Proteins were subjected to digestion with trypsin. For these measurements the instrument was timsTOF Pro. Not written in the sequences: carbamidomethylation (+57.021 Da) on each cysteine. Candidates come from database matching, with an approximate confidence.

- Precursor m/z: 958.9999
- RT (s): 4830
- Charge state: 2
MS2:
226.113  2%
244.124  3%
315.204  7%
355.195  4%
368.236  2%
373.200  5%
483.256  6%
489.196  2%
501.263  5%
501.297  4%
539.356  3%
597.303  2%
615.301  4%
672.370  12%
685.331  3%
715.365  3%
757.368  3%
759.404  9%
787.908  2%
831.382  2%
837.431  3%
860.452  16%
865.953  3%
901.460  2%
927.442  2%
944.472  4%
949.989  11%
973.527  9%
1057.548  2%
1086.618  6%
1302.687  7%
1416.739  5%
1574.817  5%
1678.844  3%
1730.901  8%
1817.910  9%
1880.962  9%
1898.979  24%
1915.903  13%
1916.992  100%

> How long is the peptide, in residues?
18 residues.

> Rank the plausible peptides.
VSGVGTNSEIITSWLEPK
How sure: almost certain, 99%

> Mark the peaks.
672.37  y5
759.40  y6
860.45  y7
973.53  y8
1086.62  y9
1302.69  y11
1416.74  y12
1574.82  y14
787.91  y14++
837.43  y15++
1730.90  y16
865.95  y16++
1817.91  y17
244.12  b3
501.26  b6
615.30  b7
831.38  b9
944.47  b10
1057.55  b11
355.20  y3-H2O
483.26  b6-H2O
597.30  b7-H2O
927.44  b10-NH3
949.99  prec-H2O++
1916.99  prec

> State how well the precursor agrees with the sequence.
Using the theoretical m/z of 959.0018, one obtains an error of -2.0 ppm.

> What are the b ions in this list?
b3, b6, b7, b9, b10 and b11.